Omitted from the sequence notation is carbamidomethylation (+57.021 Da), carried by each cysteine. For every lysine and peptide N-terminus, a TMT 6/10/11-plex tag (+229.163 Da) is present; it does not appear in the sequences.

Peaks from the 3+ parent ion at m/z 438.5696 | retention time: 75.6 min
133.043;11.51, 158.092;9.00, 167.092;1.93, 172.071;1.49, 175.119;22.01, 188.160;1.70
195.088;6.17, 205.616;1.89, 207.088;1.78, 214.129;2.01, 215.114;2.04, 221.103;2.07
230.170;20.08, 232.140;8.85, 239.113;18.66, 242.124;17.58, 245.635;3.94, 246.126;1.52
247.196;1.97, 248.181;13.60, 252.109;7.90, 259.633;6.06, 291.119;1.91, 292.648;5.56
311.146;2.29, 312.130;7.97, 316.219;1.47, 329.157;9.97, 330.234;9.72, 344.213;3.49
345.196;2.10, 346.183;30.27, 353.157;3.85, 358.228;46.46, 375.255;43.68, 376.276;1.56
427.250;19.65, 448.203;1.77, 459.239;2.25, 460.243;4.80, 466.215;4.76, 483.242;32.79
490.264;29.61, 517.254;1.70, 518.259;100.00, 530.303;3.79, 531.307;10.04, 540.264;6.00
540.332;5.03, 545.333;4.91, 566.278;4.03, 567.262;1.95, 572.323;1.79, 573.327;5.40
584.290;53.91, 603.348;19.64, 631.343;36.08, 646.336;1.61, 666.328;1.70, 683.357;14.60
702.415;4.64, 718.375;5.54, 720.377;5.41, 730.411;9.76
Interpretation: QCLVTHNGR
Certainty: almost certain, 99%
Mods: only the fixed ones
Molecular formula: C51[13C]4H93N18[15N]O16S
Calculated mass: 1312.6873 Da
Share of listed intensity explained: 75%
Cleavages seen: 8 of 8
Measured neutral mass: 1312.687 Da
Residues whose order the peaks leave open: none
Assignments:
133.043;11.51 = imm C(cam), 158.092;9.00 = y1-NH3, 167.092;1.93 = ?, 172.071;1.49 = NG internal, 175.119;22.01 = y1, 188.160;1.70 = ?
195.088;6.17 = ?, 205.616;1.89 = ?, 207.088;1.78 = ?, 214.129;2.01 = y2-H2O, 215.114;2.04 = y2-NH3, 221.103;2.07 = TH-H2O internal
230.170;20.08 = cleaved tag, 232.140;8.85 = y2, 239.113;18.66 = TH internal, 242.124;17.58 = y4²⁺, 245.635;3.94 = ?, 246.126;1.52 = ?
247.196;1.97 = ?, 248.181;13.60 = ?, 252.109;7.90 = HN internal, 259.633;6.06 = ?, 291.119;1.91 = ?, 292.648;5.56 = y5²⁺
311.146;2.29 = ?, 312.130;7.97 = ?, 316.219;1.47 = ?, 329.157;9.97 = y3-NH3, 330.234;9.72 = a1, 344.213;3.49 = ?
345.196;2.10 = ?, 346.183;30.27 = y3, 353.157;3.85 = THN internal, 358.228;46.46 = b1, 375.255;43.68 = ?, 376.276;1.56 = ?
427.250;19.65 = ?, 448.203;1.77 = ?, 459.239;2.25 = ?, 460.243;4.80 = ?, 466.215;4.76 = y4-NH3, 483.242;32.79 = y4
490.264;29.61 = a2, 517.254;1.70 = ?, 518.259;100.00 = b2, 530.303;3.79 = ?, 531.307;10.04 = ?, 540.264;6.00 = ?
540.332;5.03 = ?, 545.333;4.91 = ?, 566.278;4.03 = y5-H2O, 567.262;1.95 = y5-NH3, 572.323;1.79 = ?, 573.327;5.40 = ?
584.290;53.91 = y5, 603.348;19.64 = a3, 631.343;36.08 = b3, 646.336;1.61 = ?, 666.328;1.70 = y6-NH3, 683.357;14.60 = y6
702.415;4.64 = a4, 718.375;5.54 = ?, 720.377;5.41 = ?, 730.411;9.76 = b4

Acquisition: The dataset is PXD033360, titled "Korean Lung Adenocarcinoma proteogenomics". Species of origin: Homo sapiens. Sample details: material: lung tissue; clinical group: never-smoker lung adenocarcinoma without EGFR or ALK alteration; extract: tryptic peptides, high-pH reversed-phase fraction, global proteome; fraction: 17. The proteins underwent trypsin digestion. The spectra come from Q Exactive, and fragmentation was by HCD.